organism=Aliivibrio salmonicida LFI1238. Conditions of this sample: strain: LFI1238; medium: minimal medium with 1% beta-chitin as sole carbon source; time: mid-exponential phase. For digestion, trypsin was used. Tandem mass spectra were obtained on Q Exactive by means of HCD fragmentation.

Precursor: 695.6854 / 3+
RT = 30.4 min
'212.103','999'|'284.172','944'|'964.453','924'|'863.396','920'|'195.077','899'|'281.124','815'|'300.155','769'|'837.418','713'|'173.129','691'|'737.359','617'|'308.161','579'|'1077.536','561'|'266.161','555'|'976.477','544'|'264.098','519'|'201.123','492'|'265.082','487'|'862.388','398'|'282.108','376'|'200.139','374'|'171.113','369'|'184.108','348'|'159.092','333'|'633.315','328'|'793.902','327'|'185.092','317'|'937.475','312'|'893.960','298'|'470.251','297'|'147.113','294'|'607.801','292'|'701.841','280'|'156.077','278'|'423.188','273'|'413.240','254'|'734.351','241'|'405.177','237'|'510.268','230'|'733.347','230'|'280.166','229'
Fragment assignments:
* 147.113 = y1
* 159.092 = imm W
* 173.129 = SL-28 internal
* 184.108 = a2
* 185.092 = PS internal
* 195.077 = b2-17
* 201.123 = SL internal
* 212.103 = b2
* 266.161 = y2-18
* 281.124 = b3-18
* 282.108 = b3-17
* 284.172 = y2
* 470.251 = y3
* 607.801 = y9^2
* 633.315 = y4
* 701.841 = y11^2
* 737.359 = y12^2
* 793.902 = y13^2
* 837.418 = y14^2
* 893.960 = y15^2
* 937.475 = y16^2
* 964.453 = y7
* 1077.536 = y8
Top hit: NPSLSLATSHLTTEYWHK
Posterior probability: 0.99
Modified residues: none | Precursor error: +0.8 ppm | Backbone bonds with an ion: 13 of 17 | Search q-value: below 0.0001 | Protein: Bisucaberin biosynthesis protein C (bibC, B6EP94) | Protein positions: 207-224 | Protein's organism: Aliivibrio salmonicida | Precursor neutral mass: 2084.034 Da